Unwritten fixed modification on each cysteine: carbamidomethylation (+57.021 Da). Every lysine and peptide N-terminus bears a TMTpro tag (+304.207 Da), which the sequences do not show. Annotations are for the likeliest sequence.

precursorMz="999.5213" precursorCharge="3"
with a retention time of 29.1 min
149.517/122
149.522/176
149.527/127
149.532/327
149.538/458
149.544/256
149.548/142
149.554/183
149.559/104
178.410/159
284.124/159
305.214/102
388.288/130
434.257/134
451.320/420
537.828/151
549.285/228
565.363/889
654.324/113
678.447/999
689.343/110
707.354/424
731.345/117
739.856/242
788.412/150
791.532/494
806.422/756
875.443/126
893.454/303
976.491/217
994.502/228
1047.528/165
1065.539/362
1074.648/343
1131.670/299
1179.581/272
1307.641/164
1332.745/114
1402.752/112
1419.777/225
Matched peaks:
ion	m/z
int. PGE	284.124
tag ion	305.214
b1	434.257
y1	451.320
y7 2+	537.828
b2	549.285
y2	565.363
y3	678.447
b4-H2O	689.343
b4	707.354
b5-H2O	788.412
y4	791.532
b5	806.422
b6-H2O	875.443
b6	893.454
b7-H2O	976.491
b7	994.502
b8-H2O	1047.528
b8	1065.539
y7	1074.648
y8	1131.670
b9	1179.581
b10	1307.641
y10	1332.745
y11-NH3	1402.752
y11	1419.777
Suggested sequence: EDGTVSTANQNGVSSNGPGEILNK 0.99
Mods: only the fixed ones
Error: +2.6 ppm
Cleavages seen: 17 of 23
Observed mass: 2995.542 Da
Stretches of unproven order: G3-T4, N11-V13, S15-N16, P18-E20

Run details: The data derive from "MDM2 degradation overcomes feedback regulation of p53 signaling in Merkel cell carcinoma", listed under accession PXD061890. Material from Homo sapiens was analysed. Peptides were produced with trypsin as the protease. Acquisition: HCD on Orbitrap Fusion Lumos.